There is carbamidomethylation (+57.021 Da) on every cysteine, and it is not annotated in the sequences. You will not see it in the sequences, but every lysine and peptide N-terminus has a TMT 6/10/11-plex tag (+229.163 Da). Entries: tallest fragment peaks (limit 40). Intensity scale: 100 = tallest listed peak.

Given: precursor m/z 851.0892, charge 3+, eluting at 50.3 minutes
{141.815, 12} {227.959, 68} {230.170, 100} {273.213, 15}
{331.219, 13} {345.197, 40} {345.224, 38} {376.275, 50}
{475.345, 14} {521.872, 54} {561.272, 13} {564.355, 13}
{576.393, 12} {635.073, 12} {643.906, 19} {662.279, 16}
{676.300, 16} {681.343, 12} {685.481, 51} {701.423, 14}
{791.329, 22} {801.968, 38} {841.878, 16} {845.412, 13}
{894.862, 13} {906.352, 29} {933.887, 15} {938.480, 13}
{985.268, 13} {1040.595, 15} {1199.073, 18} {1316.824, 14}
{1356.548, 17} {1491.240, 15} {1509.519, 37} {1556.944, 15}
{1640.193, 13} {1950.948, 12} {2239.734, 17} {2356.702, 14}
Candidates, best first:
#1 DTDDDDEDDEDKPLVK [0.99]
Modifications: only the fixed ones | Molecular formula: C98[13C]12H174N21[15N]3O44 | Precursor mass error: +1.1 ppm | Order not fixed by the main ion series: T2-D3, E7-D8, E10-D11, P13-L14
Peaks accounted for: 230.170 (intact tag); 345.197 (b1); 376.275 (y1); 475.345 (y2); 521.872 (y5²⁺); 561.272 (b3); 643.906 (y7²⁺); 676.300 (b4); 685.481 (y4); 701.423 (y8²⁺); 791.329 (b5); 845.412 (parent-NH3³⁺); 906.352 (b6); 933.887 (b12²⁺); 938.480 (y12²⁺); 1509.519 (b11)

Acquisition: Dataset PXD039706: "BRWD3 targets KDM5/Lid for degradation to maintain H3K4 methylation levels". This one is from Drosophila melanogaster. Cleaved with trypsin. Instrument used: Orbitrap Fusion. Fragmentation used: HCD.